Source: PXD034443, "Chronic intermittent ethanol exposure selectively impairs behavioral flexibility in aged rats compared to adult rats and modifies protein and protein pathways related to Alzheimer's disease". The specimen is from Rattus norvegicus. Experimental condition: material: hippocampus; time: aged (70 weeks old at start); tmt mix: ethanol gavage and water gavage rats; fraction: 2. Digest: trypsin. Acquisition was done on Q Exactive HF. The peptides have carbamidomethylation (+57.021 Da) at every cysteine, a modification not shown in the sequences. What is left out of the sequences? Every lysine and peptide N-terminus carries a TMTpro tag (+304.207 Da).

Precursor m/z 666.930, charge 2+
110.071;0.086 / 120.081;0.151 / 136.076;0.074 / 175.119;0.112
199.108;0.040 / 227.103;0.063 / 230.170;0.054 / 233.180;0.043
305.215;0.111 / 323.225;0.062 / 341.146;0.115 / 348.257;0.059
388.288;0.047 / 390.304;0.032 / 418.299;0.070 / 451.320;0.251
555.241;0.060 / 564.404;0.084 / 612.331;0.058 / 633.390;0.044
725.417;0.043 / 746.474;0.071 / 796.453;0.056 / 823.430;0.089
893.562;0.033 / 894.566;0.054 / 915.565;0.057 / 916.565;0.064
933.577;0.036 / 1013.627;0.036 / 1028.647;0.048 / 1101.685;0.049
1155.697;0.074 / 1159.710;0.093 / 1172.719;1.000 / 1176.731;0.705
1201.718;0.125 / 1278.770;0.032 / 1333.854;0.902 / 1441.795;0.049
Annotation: 175.119 = y1; 915.565 = y8; 418.299 = b1; 633.390 = b3; 746.474 = b4; 390.304 = a1; 305.215 = whole tag; 916.565 = y8 isotope
First choice: IQSLVSILR 0.90
Modified residues: only the fixed ones
Explained intensity: 11%
Bonds covered: 4 of 8
Protein match: Chloride channel protein (Clcn6, A6IU39)
Location: 619-627
Residues the ladder does not order: Q2-S3, V5-L8